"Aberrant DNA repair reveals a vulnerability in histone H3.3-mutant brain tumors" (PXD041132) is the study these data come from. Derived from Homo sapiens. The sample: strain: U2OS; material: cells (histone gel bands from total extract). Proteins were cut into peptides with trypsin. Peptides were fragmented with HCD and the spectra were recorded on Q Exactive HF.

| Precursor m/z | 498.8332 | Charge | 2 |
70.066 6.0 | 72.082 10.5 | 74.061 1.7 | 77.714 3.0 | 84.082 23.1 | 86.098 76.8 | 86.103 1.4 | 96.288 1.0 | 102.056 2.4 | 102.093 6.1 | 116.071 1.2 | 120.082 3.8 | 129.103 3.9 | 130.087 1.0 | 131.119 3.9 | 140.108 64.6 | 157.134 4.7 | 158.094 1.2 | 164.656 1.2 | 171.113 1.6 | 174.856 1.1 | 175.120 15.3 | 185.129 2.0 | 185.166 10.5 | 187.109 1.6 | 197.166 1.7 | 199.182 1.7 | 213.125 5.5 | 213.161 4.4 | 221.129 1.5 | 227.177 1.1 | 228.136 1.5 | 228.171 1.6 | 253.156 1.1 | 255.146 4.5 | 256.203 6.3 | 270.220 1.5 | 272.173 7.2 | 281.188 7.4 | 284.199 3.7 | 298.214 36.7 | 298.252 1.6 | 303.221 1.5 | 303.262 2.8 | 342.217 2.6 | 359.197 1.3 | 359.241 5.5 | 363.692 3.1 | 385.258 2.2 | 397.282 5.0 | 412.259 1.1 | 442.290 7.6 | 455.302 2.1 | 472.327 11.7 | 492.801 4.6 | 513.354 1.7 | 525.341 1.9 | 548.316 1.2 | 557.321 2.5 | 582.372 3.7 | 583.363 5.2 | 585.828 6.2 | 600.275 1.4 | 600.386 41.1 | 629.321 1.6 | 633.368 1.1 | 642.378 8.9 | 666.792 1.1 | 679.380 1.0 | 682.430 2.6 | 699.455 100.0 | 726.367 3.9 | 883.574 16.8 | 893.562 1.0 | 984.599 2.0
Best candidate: LK[Propionyl]VQLK[Propionyl]R (prob. 90%)
Elemental formula: C46H85N13O11 | Calculated monoisotopic mass: 995.6492 Da | Error: +2.7 ppm | Bond coverage: 6 of 6 | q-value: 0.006
Marked peaks:
175.120 y1 +R
359.241 y2 +K[Propionyl]
472.327 y3 +L
600.386 y4 +Q
699.455 y5 +V
883.574 y6 +K[Propionyl]
442.290 y6^2+
298.214 b2 +LK[Propionyl]
397.282 b3 +V
525.341 b4 +Q
158.094 y1-17
342.217 y2-17
455.302 y3-17
582.372 y4-18
583.363 y4-17
682.430 y5-17
281.188 b2-17
270.220 a2
228.136 VQ internal
256.203 K[Propionyl]V-28 internal
284.199 K[Propionyl]V internal
412.259 K[Propionyl]VQ internal
72.082 Imm-V
86.098 Imm-L/I